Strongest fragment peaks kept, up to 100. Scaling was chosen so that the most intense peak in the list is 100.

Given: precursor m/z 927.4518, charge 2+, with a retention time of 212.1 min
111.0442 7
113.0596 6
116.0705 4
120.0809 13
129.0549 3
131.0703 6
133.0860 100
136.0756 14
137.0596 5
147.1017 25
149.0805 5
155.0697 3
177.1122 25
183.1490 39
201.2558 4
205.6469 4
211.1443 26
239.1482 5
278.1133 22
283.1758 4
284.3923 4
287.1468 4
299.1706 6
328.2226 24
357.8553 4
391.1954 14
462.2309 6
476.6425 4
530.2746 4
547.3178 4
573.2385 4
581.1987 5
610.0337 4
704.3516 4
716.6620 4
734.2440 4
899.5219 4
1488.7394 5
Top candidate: YNLAIEELC[+57.0215]TFGDPIV
Probability: 0.90
Other possibilities: n/a
Precursor error: -1.4 ppm; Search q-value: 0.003; Source protein: Cathepsin Z (CTSZ, G7N4B3); Location: 288-303
Ions assigned: 328.2226 y3; 278.1133 b2; 391.1954 b3; 462.2309 b4; 704.3516 b6; 299.1706 NLA internal; 120.0809 imm. F; 136.0756 imm. Y

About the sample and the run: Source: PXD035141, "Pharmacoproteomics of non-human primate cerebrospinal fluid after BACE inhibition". Sample species: Macaca mulatta. Recorded for this sample: material: cerebrospinal fluid. Enzyme used for proteolysis: trypsin. MS2 spectra: HCD, acquired on Q Exactive.